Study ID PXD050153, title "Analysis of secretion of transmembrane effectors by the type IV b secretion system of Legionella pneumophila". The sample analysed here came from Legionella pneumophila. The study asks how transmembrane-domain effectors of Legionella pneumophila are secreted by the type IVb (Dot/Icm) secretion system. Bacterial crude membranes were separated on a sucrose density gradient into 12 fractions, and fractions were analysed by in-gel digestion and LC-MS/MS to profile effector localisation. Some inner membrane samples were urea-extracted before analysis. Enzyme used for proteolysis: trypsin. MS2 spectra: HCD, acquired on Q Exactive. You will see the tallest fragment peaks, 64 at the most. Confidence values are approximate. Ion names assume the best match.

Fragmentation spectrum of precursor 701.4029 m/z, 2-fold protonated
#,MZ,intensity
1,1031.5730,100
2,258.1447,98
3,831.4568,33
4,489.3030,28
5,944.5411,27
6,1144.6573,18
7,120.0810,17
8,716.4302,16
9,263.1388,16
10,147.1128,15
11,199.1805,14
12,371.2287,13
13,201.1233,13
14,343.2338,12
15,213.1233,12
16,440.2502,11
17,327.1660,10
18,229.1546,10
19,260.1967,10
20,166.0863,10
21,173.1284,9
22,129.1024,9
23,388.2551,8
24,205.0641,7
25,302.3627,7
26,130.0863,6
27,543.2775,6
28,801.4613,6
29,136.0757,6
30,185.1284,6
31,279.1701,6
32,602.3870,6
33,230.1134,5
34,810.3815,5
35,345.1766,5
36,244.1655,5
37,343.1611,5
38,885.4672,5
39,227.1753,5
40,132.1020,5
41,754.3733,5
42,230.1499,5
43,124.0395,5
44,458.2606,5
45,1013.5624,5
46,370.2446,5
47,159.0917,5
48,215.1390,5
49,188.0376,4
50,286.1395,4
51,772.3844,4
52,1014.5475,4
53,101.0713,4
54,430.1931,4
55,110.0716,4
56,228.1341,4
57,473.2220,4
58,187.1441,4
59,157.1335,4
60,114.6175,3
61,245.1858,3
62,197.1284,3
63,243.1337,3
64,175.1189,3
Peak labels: 101.07 Imm-Q | 129.10 y1-H2O | 130.09 y1-NH3 | 147.11 y1 | 173.13 int IS-CO | 187.14 int IT-CO | 197.13 int IT-H2O | 199.18 int LI-CO | 201.12 int IS | 215.14 int IT | 227.18 int LI | 228.13 int NI | 230.11 int TQ | 230.15 a3 | 258.14 b3 | 260.20 y2 | 343.16 int LDN | 343.23 a4 | 370.24 y3-H2O | 371.23 b4 | 388.26 y3 | 430.19 int SLDN | 440.25 b5-H2O | 458.26 b5 | 489.30 y4 | 602.39 y5 | 716.43 y6 | 831.46 y7 | 944.54 y8 | 1013.56 y9-H2O | 1014.55 b10 | 1031.57 y9 | 1144.66 y10
Best match: SGLISLDNITQIK - 0.99
Mods: none
Intensity explained: 72%
Backbone bonds with an ion: 10 of 12
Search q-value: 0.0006